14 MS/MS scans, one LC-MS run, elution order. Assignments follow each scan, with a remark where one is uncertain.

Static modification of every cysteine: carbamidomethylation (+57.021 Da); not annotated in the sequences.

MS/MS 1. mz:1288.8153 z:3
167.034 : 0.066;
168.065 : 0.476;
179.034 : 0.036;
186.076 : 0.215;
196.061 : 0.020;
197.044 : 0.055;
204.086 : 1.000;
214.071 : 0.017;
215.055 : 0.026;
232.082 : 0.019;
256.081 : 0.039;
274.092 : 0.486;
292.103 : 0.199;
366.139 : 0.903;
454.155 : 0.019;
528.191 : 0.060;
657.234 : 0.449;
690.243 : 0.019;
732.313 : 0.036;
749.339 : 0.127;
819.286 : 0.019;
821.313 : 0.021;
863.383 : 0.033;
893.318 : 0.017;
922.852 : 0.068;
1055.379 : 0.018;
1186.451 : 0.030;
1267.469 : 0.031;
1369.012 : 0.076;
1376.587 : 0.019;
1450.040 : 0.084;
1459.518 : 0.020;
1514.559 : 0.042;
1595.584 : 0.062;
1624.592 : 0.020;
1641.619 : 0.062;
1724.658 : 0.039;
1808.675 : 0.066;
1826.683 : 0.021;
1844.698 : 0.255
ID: no peptide assigned

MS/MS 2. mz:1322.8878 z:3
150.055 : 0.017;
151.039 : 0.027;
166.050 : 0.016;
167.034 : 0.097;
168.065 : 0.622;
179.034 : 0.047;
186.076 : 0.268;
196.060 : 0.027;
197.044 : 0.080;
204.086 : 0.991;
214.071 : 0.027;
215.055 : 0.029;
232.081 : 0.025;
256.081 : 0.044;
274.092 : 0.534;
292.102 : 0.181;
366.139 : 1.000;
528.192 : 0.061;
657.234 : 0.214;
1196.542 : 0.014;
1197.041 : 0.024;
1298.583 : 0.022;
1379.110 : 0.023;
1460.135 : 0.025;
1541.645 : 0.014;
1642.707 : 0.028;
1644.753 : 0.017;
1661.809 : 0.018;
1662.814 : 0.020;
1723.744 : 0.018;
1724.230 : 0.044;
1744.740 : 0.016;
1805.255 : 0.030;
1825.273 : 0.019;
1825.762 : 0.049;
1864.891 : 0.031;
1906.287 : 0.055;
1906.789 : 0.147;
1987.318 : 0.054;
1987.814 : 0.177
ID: unknown

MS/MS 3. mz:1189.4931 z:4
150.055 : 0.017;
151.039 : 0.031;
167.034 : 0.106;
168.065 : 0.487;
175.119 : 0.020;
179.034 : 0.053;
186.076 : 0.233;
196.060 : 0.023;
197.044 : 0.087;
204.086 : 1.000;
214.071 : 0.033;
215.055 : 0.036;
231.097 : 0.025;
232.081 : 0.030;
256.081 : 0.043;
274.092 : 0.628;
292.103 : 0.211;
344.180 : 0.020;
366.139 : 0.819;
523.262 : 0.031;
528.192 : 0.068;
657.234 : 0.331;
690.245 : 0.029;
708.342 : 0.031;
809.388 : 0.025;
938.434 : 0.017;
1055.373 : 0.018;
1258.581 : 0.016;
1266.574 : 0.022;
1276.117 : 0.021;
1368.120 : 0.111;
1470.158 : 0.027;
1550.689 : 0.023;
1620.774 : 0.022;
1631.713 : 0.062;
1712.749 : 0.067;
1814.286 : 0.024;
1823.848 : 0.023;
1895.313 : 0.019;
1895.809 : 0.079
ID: TELFSSSCPGGIMLNETGQGYQR with an N-glycan of about 2223 Da, composition not settled
Confidence: 0.90
Could also be: nothing close
Annotation: 168.07: HexNAc-2H2O oxonium, 175.12: y1, 186.08: HexNAc-H2O oxonium, 204.09: HexNAc oxonium, 231.10: b2, 344.18: b3, 366.14: HexHexNAc oxonium, 523.26: y4, 528.19: Hex2HexNAc oxonium, 708.34: y6, 809.39: y7, 938.43: y8, 1266.57: Y0++, 1368.12: Y1++, 1550.69: Y3++, 1620.77: y15, 1631.71: Y4++, 1712.75: Y5++

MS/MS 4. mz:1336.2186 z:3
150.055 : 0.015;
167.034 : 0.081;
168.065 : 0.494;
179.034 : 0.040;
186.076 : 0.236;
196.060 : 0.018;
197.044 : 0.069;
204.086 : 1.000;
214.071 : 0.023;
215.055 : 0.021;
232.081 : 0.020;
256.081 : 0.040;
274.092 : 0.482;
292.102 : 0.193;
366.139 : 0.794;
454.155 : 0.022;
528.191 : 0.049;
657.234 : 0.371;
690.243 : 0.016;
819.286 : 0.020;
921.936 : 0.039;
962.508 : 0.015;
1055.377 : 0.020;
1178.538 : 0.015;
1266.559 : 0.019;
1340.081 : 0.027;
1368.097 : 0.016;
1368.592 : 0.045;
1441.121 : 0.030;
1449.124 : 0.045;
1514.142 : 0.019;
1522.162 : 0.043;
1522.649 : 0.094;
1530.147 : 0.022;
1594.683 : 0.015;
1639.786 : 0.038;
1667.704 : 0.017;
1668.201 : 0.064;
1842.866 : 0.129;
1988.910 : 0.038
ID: no peptide assigned

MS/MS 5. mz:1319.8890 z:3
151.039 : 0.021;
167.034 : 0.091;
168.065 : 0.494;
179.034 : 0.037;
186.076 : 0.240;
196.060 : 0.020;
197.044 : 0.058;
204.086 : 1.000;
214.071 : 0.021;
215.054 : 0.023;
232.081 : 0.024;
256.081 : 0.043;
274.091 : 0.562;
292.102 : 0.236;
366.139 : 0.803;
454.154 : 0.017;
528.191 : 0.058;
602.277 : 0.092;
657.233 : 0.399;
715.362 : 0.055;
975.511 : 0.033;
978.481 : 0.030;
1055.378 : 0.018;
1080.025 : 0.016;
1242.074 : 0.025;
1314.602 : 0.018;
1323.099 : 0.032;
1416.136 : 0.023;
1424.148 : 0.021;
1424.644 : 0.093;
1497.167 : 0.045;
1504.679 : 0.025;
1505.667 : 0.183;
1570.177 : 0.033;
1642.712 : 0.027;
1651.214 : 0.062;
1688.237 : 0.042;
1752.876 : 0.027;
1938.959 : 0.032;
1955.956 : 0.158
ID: YTGN[+2204.7724]ASALFILPDQDK
Confidence: 0.90
Could also be: nothing close
Annotation: 168.07: HexNAc-2H2O oxonium, 186.08: HexNAc-H2O oxonium, 204.09: HexNAc oxonium, 274.09: NeuAc-H2O oxonium, 292.10: NeuAc oxonium, 366.14: HexHexNAc oxonium, 528.19: Hex2HexNAc oxonium, 602.28: y5, 657.23: HexHexNAcNeuAc oxonium, 715.36: y6, 975.51: y8, 978.48: Y1++, 1080.03: Y2++, 1242.07: Y4++, 1323.10: Y5++, 1752.88: Y0, 1955.96: Y1

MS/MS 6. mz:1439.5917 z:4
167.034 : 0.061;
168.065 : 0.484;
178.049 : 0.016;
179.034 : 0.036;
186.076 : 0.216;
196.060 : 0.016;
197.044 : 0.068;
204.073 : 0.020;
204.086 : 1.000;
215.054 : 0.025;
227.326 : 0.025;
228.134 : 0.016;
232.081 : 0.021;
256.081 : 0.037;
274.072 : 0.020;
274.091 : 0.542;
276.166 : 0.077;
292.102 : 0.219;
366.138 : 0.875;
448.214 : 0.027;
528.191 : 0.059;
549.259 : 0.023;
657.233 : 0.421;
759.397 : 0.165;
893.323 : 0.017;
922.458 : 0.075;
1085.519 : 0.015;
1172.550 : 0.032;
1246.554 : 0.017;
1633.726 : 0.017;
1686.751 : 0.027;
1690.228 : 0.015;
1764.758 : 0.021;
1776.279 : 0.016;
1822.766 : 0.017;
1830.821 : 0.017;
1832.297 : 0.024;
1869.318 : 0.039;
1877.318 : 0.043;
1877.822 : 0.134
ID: unknown

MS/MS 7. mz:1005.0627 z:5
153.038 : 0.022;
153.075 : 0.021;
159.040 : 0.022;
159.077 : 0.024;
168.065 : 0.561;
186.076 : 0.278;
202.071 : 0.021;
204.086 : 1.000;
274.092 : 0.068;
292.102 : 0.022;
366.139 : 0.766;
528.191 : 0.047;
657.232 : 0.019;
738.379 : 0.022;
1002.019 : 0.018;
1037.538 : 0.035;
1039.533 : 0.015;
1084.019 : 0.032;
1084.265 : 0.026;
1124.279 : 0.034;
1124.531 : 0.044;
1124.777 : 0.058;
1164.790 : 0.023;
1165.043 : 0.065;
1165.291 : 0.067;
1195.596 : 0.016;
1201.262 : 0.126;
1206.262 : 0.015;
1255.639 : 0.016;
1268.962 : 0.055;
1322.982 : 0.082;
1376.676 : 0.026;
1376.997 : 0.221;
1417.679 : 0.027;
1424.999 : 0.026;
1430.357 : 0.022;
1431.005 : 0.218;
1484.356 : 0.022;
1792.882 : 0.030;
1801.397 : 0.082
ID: unidentified

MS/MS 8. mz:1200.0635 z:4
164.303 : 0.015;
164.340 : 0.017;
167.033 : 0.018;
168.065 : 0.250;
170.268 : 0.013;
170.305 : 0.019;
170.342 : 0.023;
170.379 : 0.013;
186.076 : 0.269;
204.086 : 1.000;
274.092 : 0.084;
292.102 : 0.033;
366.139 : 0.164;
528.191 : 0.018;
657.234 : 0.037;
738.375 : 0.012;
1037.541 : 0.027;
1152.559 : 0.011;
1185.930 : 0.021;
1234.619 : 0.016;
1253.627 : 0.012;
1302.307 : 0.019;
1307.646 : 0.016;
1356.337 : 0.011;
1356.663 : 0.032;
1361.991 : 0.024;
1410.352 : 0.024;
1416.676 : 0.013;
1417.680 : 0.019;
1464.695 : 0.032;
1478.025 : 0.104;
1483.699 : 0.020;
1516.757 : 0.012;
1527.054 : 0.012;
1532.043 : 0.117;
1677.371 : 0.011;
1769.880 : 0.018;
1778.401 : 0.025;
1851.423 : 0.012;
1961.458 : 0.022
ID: no reliable match

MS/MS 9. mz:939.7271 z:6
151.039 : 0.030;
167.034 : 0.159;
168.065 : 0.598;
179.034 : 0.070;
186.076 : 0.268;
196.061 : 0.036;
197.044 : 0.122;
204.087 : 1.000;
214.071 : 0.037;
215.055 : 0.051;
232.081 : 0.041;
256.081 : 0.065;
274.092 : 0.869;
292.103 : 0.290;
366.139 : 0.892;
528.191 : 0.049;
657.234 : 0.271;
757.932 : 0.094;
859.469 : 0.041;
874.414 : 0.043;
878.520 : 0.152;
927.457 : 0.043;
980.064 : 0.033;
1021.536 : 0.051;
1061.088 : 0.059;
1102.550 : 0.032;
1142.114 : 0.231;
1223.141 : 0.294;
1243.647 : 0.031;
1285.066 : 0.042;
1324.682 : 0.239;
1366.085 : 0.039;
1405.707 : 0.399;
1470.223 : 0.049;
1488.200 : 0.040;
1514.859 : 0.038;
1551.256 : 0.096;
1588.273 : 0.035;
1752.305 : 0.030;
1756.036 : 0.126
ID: unknown

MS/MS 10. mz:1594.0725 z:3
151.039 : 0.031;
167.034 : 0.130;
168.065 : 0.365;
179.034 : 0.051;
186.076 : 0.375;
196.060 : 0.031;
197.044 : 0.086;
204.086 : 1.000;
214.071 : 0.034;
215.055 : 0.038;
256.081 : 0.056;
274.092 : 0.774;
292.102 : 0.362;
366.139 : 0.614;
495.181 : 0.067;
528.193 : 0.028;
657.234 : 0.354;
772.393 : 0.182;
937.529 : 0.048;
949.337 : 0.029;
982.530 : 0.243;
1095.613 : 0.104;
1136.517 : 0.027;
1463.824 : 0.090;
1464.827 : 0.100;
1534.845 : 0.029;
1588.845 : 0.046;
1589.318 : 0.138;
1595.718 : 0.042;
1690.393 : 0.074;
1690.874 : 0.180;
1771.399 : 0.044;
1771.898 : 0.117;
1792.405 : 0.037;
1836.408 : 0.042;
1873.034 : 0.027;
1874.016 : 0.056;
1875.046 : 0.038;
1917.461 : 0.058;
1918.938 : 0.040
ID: no reliable match

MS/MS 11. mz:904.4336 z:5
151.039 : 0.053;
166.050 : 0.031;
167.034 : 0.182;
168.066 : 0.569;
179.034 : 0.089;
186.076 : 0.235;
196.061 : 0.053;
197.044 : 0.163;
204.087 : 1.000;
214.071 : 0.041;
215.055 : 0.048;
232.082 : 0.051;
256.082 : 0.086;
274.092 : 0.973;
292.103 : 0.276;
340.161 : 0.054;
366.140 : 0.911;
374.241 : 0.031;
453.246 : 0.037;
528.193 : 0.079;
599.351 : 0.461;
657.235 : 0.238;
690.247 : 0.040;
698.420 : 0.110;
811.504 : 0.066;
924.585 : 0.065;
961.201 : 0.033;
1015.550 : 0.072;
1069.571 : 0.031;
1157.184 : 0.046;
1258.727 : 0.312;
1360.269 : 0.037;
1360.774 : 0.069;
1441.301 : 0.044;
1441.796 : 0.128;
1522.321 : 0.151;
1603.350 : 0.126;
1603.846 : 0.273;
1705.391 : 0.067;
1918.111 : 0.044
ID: VGQLQLSHN[+2204.7724]LSLVILVPQNLK
Confidence: 0.90
Could also be: nothing close
Annotation: 168.07: HexNAc-2H2O oxonium, 186.08: HexNAc-H2O oxonium, 204.09: HexNAc oxonium, 274.09: NeuAc-H2O oxonium, 292.10: NeuAc oxonium, 340.16: int PQN, 366.14: HexHexNAc oxonium, 374.24: y3, 453.25: int PQNL, 528.19: Hex2HexNAc oxonium, 599.35: y5, 657.24: HexHexNAcNeuAc oxonium, 698.42: y6, 811.50: y7, 924.59: y8, 961.20: Y3+++, 1157.18: Y0++, 1258.73: Y1++, 1360.27: Y2++, 1360.77: Y2++ M+1, 1441.30: Y3++, 1441.80: Y3++ M+1, 1522.32: Y4++, 1603.35: Y5++, 1603.85: Y5++ M+1

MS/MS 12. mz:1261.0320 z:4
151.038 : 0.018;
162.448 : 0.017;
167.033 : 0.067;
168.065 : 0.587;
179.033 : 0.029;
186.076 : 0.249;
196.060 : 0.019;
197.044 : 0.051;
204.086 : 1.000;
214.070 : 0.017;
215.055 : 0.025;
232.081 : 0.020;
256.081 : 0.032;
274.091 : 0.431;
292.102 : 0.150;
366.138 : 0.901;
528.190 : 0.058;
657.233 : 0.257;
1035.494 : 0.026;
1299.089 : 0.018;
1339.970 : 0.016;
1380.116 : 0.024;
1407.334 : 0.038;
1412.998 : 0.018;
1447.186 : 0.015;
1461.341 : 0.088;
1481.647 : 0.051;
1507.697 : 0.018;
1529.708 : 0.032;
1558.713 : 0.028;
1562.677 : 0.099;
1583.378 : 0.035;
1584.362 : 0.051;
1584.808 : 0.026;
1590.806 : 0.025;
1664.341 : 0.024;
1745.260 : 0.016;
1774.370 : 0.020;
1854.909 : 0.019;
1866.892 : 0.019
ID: unassigned

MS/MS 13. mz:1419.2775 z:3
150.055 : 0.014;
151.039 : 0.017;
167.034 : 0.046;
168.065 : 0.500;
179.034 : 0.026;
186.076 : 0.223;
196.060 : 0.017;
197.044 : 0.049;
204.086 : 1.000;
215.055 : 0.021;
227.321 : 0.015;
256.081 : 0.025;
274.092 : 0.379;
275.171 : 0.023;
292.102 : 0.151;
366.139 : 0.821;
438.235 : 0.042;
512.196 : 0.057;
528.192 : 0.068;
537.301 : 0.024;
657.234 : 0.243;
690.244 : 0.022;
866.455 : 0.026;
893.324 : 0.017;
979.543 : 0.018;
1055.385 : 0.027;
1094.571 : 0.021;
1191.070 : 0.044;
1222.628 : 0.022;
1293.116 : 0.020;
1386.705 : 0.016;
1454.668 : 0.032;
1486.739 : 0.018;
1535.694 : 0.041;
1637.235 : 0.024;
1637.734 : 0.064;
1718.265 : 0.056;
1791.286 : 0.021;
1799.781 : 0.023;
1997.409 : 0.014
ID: SLTFNETYQDISELVYGAK with an N-glycan of about 2077 Da, composition not settled, taking the precursor as the M+1 isotope peak
Confidence: 0.90
Could also be: nothing close
Annotation: 168.07: HexNAc-2H2O oxonium, 186.08: HexNAc-H2O oxonium, 204.09: HexNAc oxonium, 275.17: y3, 366.14: HexHexNAc oxonium, 438.24: y4, 512.20: HexHexNAcFuc oxonium, 528.19: Hex2HexNAc oxonium, 537.30: y5, 866.46: y8, 979.54: y9, 1094.57: y10, 1191.07: Y1++, 1222.63: y11, 1454.67: Y4++, 1486.74: y13, 1535.69: Y5++

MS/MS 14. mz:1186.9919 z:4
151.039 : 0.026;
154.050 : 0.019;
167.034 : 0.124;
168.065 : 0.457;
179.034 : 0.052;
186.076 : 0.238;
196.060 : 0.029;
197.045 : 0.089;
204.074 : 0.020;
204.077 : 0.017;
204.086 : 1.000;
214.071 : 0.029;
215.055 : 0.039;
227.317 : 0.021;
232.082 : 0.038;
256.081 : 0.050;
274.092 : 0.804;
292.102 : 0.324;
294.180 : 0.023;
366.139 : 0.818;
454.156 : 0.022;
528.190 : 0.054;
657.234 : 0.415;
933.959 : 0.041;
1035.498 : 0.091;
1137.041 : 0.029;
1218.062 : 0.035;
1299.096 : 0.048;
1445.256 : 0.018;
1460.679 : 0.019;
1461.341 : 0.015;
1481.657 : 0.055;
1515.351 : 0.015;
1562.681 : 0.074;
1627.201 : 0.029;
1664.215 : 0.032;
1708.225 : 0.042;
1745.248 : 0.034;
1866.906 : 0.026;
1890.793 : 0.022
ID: none found

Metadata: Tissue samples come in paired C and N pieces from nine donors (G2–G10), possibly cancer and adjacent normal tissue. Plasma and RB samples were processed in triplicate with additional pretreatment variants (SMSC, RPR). Sample conditions: material: plasma. Proteins were proteolysed with trypsin. MS2 fragmentation method: HCD.